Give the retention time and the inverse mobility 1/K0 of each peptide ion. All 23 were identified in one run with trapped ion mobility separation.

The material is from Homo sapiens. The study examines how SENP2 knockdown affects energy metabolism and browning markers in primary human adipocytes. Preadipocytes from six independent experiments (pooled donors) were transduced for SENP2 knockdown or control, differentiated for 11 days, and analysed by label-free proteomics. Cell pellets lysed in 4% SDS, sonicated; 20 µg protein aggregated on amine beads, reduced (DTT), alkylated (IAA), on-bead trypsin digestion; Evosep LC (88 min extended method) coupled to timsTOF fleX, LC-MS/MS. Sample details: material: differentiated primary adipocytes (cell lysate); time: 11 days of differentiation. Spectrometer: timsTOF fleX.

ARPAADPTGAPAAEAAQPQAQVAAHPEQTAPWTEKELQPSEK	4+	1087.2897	26.0	1.150
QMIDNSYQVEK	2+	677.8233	13.8	0.947
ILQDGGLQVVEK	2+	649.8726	25.7	0.918
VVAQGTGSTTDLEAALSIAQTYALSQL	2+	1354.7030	80.9	1.353
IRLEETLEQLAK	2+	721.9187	47.0	1.027
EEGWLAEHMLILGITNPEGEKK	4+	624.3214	63.9	0.810
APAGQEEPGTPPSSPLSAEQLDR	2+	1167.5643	28.6	1.208
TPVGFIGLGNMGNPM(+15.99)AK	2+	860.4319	44.8	1.061
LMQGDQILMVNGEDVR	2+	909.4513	42.2	1.074
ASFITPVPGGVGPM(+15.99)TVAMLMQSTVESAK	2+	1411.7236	79.8	1.428
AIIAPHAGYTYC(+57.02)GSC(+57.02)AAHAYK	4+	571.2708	17.9	0.898
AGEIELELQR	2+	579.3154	30.6	0.860
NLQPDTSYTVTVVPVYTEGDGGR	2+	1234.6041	44.5	1.217
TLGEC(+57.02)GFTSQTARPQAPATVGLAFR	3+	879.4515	42.3	0.964
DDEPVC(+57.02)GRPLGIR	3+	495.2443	17.6	0.773
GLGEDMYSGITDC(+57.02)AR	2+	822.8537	36.5	1.028
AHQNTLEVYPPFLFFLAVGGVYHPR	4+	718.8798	80.1	0.962
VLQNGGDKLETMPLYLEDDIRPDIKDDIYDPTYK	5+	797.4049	59.2	1.026
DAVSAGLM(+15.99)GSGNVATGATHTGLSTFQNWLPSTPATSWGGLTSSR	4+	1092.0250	73.8	1.115
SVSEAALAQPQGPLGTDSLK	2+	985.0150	34.8	1.125
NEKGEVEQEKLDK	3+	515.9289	4.8	0.785
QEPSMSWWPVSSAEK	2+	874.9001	53.4	1.058
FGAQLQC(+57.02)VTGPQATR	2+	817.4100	24.9	1.011